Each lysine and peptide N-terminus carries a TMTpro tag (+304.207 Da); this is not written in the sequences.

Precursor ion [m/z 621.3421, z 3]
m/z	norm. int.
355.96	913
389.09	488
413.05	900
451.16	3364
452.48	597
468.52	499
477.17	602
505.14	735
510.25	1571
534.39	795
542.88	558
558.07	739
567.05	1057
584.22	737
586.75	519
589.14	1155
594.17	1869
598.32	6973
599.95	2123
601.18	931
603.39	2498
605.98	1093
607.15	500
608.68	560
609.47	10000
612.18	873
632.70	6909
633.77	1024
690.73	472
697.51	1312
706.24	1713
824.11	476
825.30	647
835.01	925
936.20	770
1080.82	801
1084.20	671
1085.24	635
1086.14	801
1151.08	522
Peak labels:
  451.16 y1 +K
  598.32 y2 +M(+15.99)
  355.96 y3²⁺ +L
  825.30 y4 +N
  413.05 y4²⁺
  542.88 y7²⁺ +GTT
  505.14 b2 +TV
  936.20 b7
  468.52 b7²⁺
  632.70 b10²⁺ +TNL
  706.24 b11²⁺ +M(+15.99)
  510.25 b8-H2O²⁺
  567.05 b9-H2O²⁺
  477.17 a2
Proposed peptide: TVGESGTTNLM(+15.99)K (confidence 0.99)
Modifications: oxidation on M11
Chemical formula: C66[13C]14H138N16[15N]4O27S
Precursor neutral mass: 1861.004 Da

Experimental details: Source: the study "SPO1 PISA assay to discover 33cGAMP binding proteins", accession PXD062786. Material from Bacillus phage SPO1 was analysed. Sample details: material: phage-infected cell lysate; extract: soluble protein after heat treatment (PISA); multiplexed conditions: buffer control, 3′3′-cGAMP 200 µM, 3′3′-cGG 200 µM; heat gradient 48–58 °C. Digestion protease: trypsin. Acquisition: CID on Orbitrap Eclipse. Expect fragment mass errors of up to 0.5 m/z.